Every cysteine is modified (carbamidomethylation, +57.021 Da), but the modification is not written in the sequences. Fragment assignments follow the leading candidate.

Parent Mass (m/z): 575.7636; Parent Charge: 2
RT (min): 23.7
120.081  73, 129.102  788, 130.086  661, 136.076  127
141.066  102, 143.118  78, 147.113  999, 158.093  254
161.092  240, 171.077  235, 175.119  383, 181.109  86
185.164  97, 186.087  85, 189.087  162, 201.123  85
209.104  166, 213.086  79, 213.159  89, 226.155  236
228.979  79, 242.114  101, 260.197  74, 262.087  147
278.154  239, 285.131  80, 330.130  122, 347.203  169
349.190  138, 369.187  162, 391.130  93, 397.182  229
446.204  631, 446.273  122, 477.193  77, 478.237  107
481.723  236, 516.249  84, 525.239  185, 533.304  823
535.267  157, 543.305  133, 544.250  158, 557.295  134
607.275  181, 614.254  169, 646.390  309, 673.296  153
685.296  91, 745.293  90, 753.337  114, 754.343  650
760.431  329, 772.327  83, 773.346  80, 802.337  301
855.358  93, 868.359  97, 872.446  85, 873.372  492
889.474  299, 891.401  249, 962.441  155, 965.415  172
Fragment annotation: 147.113 is y1, 278.154 is y2, 349.190 is y3, 478.237 is y4, 607.275 is y5, 754.343 is y6, 891.401 is y7, 446.204 is y7++, 962.441 is y8, 481.723 is y8++, 525.239 is y9++, 189.087 is b2, 397.182 is b4, 544.250 is b5, 673.296 is b6, 802.337 is b7, 873.372 is b8, 129.102 is y1-H2O, 130.086 is y1-NH3, 171.077 is b2-H2O, 242.114 is b3-H2O, 855.358 is b8-H2O, 161.092 is a2, 369.187 is a4, 181.109 is internal AH-CO, 209.104 is internal AH, 330.130 is internal EEA, 120.081 is F immonium
Best match: TSAHFEEAMK
Match confidence: 0.99
Next best: -
Molecular formula: C49H75N13O17S
Calculated mass: 1149.5125 Da
Explained intensity: 58%
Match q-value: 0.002
Measured neutral mass: 1149.513 Da
Order taken from the database: none

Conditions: Recorded for this sample: organism: Metallosphaera javensis and Candidatus Micrarchaeota ARM-1; material: whole cells; treatment: co-culture with symbiont ARM-1. Protein digestion was performed with trypsin. Which instrument and fragmentation? Orbitrap Exploris 480 and HCD.